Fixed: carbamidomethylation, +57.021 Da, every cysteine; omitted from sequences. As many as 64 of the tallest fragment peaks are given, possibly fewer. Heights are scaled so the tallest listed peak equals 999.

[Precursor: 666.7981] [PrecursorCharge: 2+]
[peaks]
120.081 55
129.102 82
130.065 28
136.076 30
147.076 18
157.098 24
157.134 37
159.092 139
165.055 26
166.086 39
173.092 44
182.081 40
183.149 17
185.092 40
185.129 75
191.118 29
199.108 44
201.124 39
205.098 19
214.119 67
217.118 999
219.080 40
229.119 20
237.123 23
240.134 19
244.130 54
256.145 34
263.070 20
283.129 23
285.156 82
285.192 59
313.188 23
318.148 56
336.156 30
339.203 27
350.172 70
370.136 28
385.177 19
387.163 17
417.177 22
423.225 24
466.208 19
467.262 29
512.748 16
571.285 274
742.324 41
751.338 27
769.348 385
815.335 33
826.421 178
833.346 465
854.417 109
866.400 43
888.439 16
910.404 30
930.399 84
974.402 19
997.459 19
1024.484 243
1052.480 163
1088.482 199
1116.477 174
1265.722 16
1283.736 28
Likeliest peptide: M(+15.99)DIREGDPWPT (moderate, 80%)
Observed mass: 1331.582 Da
Fragment matches:
159.092: imm(W)
199.108: y2-H2O
217.118: y2
263.070: b2
417.177: b7 2+
769.348: b7-CH4SO
815.335: b7-H2O
833.346: b7
866.400: b8-CH4SO
930.399: b8
1052.480: b9-CH4SO
1088.482: a9
1116.477: b9

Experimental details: The material is from Caenorhabditis elegans. Conditions of this sample: strain: syp-4::ha(ie29); gfp::cosa-1(meIs8); genotype: HA-tagged SYP-4, GFP-tagged COSA-1; material: meiotic nuclei from germline; time: young adult (48 hours after L1); medium: peptone-enriched nematode growth medium with E. coli OP50; treatment: bait: anti-HA antibody (SYP-4::HA); extract: anti-HA immunoprecipitation, in-gel digestion. The protein sample was treated with chymotrypsin for digestion.